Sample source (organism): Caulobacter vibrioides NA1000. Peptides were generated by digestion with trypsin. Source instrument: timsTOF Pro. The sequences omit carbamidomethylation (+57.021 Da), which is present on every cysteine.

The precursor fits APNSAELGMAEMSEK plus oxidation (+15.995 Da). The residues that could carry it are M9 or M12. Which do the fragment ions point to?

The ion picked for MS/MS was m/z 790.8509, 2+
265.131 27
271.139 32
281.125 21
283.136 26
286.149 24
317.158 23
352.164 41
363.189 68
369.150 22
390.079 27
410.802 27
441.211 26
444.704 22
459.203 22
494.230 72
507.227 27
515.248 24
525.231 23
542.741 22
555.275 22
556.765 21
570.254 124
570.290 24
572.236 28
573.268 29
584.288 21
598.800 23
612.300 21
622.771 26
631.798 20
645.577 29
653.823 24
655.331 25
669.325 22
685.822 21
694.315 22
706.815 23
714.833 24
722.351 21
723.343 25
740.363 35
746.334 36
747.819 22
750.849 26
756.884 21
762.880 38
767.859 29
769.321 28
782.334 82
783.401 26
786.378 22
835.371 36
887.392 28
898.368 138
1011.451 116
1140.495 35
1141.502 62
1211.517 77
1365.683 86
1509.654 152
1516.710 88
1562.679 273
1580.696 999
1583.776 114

Placement on M9 fits y4 at 494.230, y6 at 694.315 and b9 at 887.392; placement on M12 does not. The site is M9, that is, APNSAELGM[+15.9949]AEMSEK.

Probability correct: 99%
Peak assignments: b3-18 at 265.131, b3 at 283.136, b4-18 at 352.164, y3 at 363.189, b5 at 441.211, y4 at 494.230, b6 at 570.254, PNSAEL internal at 612.300, y6 at 694.315, y13(2+) at 706.815, b8-18 at 722.351, b8-17 at 723.343, b8 at 740.363, y14-18(2+) at 746.334, prec-17(2+) at 782.334, b9 at 887.392, y8 at 898.368, y9 at 1011.451, y10 at 1140.495, y11 at 1211.517, y14 at 1509.654, prec at 1580.696